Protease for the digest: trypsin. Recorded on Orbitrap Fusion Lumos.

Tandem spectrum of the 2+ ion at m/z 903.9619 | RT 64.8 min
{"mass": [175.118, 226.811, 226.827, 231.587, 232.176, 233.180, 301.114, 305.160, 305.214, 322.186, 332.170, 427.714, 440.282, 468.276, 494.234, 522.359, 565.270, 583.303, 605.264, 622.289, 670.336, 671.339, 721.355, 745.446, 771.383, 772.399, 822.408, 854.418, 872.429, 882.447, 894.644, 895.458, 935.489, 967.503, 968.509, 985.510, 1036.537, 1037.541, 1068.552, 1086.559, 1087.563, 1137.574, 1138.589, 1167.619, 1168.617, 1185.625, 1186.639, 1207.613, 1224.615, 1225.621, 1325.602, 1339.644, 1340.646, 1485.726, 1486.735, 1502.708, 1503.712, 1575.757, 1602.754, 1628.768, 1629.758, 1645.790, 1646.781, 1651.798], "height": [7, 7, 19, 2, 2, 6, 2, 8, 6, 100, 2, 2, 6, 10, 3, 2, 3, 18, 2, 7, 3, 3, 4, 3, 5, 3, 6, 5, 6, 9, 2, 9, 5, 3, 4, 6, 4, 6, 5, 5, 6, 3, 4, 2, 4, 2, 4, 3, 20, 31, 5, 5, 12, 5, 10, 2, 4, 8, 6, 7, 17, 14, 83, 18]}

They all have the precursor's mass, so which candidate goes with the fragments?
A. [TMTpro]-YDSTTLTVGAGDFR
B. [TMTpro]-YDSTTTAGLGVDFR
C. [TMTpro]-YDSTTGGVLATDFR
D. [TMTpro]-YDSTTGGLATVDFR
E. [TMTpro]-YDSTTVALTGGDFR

The answer is A.

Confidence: almost certain, 99%
Marked peaks:
m/z 322.19: y2
m/z 1224.62: y12
m/z 583.30: b2
m/z 468.28: b1
m/z 305.16: y2-NH3
m/z 622.29: y6
m/z 175.12: y1
m/z 872.43: b5
m/z 985.51: b6
m/z 1087.56: b7 M+1
m/z 822.41: y8
m/z 305.21: tag ion
m/z 440.28: a1
m/z 1339.64: y13
m/z 1068.55: b7-H2O
m/z 935.49: y9
m/z 854.42: b5-H2O
m/z 1086.56: b7
m/z 1485.73: b12
m/z 771.38: b4
m/z 1036.54: y10
m/z 721.36: y7
m/z 565.27: y5
m/z 494.23: y4
m/z 967.50: b6-H2O
m/z 670.34: b3
m/z 1137.57: y11
m/z 605.26: y6-NH3
m/z 1185.63: b8
m/z 1167.62: b8-H2O
m/z 301.11: internal GAGD